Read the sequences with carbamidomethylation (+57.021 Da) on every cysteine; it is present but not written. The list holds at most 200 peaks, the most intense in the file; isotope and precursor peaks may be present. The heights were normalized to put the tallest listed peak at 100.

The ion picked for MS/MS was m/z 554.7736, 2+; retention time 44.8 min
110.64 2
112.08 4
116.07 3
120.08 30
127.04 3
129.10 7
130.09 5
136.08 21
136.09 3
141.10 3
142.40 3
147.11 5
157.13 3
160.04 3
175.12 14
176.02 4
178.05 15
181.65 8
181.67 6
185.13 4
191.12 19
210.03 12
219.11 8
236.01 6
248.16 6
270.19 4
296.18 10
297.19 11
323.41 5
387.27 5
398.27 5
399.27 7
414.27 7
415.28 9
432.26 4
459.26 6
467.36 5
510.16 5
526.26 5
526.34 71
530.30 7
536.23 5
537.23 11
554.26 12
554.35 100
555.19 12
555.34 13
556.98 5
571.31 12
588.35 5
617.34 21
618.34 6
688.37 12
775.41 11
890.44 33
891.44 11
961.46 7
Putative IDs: {"FADSASALNGR": 0.99}
Elemental formula: C46H73N15O17 | Precursor error: +1.6 ppm | Share of listed intensity explained: 29% | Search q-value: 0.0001 | Observed mass: 1107.533 Da
Peak assignments: imm F (120.08), y1 (175.12), a2 (191.12), b2 (219.11), y4 (459.26), y5 (530.30), y6 (617.34), y6 iso1 (618.34), y7 (688.37), y8 (775.41), y9 (890.44), y9 iso1 (891.44), y10 (961.46)

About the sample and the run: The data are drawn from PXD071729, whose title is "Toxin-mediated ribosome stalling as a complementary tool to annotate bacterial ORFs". The sample was obtained from Mycobacterium tuberculosis H37Rv. Enzyme used for proteolysis: trypsin. The peptides were measured on Orbitrap Eclipse.